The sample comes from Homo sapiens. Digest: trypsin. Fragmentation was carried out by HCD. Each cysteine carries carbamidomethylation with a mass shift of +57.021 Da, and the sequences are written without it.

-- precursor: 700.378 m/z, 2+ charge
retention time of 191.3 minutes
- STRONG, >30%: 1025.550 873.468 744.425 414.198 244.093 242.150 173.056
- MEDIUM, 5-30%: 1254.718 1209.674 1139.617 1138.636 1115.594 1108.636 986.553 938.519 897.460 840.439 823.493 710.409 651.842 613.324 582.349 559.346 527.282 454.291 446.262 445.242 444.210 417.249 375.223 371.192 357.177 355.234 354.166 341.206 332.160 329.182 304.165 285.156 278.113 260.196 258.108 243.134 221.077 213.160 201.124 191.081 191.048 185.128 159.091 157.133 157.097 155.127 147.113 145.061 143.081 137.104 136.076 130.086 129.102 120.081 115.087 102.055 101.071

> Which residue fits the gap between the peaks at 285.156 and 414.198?
Delta = 129.042; match: glutamate (E) (residue mass 129.043).

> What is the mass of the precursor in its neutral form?
1398.741 Da = 2 × (m/z − 1.00728).

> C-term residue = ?
Lysine, i.e. K.

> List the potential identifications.
(carb)-LQELEGQIADLK (prob. 0.99)

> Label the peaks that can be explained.
147.113 is y1, 260.196 is y2, 375.223 is y3, 446.262 is y4, 559.346 is y5, 744.425 is y7, 873.468 is y8, 986.553 is y9, 1115.594 is y10, 157.097 is b1, 285.156 is b2, 414.198 is b3, 527.282 is b4, 130.086 is y1-NH3, 613.324 is y11-H2O(2+), 129.102 is a1, 371.192 is int QEL, 101.071 is imm. Q, 102.055 is imm. E